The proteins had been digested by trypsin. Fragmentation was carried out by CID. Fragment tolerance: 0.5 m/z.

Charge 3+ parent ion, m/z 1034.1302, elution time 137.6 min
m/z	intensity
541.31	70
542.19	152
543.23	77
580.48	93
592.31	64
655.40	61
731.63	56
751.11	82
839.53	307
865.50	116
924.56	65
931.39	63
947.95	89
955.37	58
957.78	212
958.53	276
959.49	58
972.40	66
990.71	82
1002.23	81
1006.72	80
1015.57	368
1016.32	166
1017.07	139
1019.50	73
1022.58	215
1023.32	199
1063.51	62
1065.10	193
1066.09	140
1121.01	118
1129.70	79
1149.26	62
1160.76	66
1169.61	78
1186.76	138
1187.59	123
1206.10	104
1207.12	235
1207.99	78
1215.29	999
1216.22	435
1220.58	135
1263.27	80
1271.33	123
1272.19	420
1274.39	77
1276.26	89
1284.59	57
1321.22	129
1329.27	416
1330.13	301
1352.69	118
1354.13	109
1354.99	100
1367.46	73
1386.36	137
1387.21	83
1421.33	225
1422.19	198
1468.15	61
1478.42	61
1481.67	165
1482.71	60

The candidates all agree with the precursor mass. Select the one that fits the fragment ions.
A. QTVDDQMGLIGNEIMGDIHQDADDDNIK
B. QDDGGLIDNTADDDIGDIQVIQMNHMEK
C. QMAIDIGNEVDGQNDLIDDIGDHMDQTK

C, peptide QMAIDIGNEVDGQNDLIDDIGDHMDQTK. Ion types: b and y; matched: 7 for A, 3 for B and 16 for C.

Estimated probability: 0.99
Fragment ions: y8 931.39; y10++ 580.48; y11 1274.39; y13++ 751.11; y15++ 865.50; y17++ 957.78; y18++ 1015.57; y19++ 1065.10; y20++ 1129.70; y21++ 1186.76; y22++ 1215.29; y24++ 1329.27; y26++ 1421.33; y26+++ 947.95; b9 972.40; y22-H2O++ 1206.10; b5-H2O 541.31; b5-NH3 542.19; b6-NH3 655.40; b9-NH3 955.37; b11-NH3 1169.61; b25-H2O++ 1354.13